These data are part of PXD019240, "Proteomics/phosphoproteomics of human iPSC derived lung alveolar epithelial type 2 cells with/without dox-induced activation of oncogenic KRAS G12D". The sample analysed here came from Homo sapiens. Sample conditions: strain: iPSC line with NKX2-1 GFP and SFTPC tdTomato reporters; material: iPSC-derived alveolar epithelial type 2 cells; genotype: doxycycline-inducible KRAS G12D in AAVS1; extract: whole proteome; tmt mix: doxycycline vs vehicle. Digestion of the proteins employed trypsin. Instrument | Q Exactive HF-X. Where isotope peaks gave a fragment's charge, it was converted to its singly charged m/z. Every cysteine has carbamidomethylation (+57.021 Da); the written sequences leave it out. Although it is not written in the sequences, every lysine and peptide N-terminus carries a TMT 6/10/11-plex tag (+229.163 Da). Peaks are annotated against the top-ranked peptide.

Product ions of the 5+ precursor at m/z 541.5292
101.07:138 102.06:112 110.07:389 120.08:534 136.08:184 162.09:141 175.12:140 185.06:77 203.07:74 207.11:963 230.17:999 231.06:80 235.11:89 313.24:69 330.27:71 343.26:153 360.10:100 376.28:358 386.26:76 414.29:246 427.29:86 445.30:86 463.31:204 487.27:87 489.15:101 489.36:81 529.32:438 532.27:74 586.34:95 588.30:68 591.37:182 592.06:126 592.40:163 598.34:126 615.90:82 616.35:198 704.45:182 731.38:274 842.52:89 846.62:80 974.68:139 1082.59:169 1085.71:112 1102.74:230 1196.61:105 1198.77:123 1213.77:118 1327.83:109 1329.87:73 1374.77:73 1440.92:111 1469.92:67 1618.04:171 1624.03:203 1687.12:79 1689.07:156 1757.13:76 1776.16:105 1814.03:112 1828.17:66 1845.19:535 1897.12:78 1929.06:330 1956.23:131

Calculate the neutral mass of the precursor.
2702.610 Da. Working: subtract the proton mass 1.00728 from the m/z, then multiply by 5.

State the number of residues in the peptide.
16 residues long.

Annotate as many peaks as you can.
376.28 = y1 +K; 489.36 = y2 +L; 846.62 = y3 +K; 974.68 = y4 +Q; 1102.74 = y5 +Q; 615.90 = y6++ +Q; 1329.87 = y7 +V; 1687.12 = y8 +K; 592.06 = y9+++ +S; 1845.19 = y10 +A; 343.26 = b1 +L; 414.29 = b2 +A; 529.32 = b3 +D; 616.35 = b4 +S; 731.38 = b5 +D; 1374.77 = b9; 1085.71 = y5-NH3; 1213.77 = y6-NH3; 1757.13 = y9-NH3; 1828.17 = y10-NH3; 1956.23 = y11-NH3; 598.34 = b4-H2O; 101.07 = imm Q; 230.17 = whole tag; 592.40 = y9+++ isotope

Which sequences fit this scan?
1. LADSDQASKVQQQKLK - 0.99

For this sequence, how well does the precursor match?
Calculated m/z: 541.5293; error: -0.2 ppm.

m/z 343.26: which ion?
That peak, m/z 343.26, is b1: the first residue (L), charge 1+.

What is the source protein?
Nuclear mitotic apparatus protein 1 (NUMA1, Q14980), residues 1558 to 1573.